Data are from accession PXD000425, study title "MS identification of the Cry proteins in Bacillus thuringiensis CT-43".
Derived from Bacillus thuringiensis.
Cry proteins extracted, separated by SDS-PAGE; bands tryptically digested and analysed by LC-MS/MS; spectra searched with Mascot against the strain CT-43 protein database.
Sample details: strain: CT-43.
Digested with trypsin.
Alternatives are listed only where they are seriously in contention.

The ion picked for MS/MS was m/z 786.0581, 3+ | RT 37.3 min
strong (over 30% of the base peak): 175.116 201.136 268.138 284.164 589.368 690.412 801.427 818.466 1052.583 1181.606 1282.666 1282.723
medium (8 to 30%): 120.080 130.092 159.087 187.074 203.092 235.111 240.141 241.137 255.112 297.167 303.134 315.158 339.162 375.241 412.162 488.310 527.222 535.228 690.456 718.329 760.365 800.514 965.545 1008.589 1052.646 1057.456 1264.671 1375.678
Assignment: EGVATSTNWQTESFQTTLSLR
Confidence: 0.99
Mods: none
Chemical formula: C101H158N28O37
Precursor error: +7.7 ppm
Matched intensity: 49%
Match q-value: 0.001
Measured neutral mass: 2355.152 Da
Order not shown by the fragments: E1-G2, V3-Q10, S19-L20
Marked peaks: immonium F 120.080, y1 175.116, b2 187.074, b4-H2O 339.162, y3 375.241, y4 488.310, y5 589.368, y6 690.412, y7 818.466, y8 965.545, y9 1052.583, b10-NH3 1057.456, y10 1181.606, y11-H2O 1264.671, y11 1282.666